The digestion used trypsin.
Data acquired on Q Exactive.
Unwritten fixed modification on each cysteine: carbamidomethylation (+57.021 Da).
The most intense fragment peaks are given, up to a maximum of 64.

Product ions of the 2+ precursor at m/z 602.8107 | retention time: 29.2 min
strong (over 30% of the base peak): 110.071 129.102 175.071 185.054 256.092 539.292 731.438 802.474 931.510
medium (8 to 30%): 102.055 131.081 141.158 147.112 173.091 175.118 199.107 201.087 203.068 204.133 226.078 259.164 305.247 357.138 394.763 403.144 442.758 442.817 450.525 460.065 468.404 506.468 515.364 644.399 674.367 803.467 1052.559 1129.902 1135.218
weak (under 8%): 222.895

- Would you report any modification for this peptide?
  No modifications to list.

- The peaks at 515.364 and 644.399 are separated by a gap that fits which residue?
  A residue mass of 129.043, that of glutamate (E), matches the observed gap of 129.035.

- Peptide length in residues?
  11 residues.

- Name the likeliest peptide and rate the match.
  DSAEASEVLRK (confidence 0.99)

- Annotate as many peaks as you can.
  y1 = 147.11, y4 = 515.36, y5 = 644.40, y6 = 731.44, y7 = 802.47, y8 = 931.51, b2 = 203.07, b4 = 403.14, y1-18 = 129.10, b2-18 = 185.05, b3-18 = 256.09, a2 = 175.07, internal-AE-28 = 173.09, internal-AE = 201.09, imm E = 102.06

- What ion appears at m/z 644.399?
  The peak at m/z 644.399 belongs to y5, i.e. the last 5 residues (EVLRK), charge 1+.

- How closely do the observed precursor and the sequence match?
  The theoretical m/z is 602.8120, which gives an error of -2.2 ppm.

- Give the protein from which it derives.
  Methyl-accepting transducer domain-containing protein (HMPREF9195_01904, A0AA87TEG9, Treponema medium), residues 625 to 635.

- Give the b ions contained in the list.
  b2 and b4.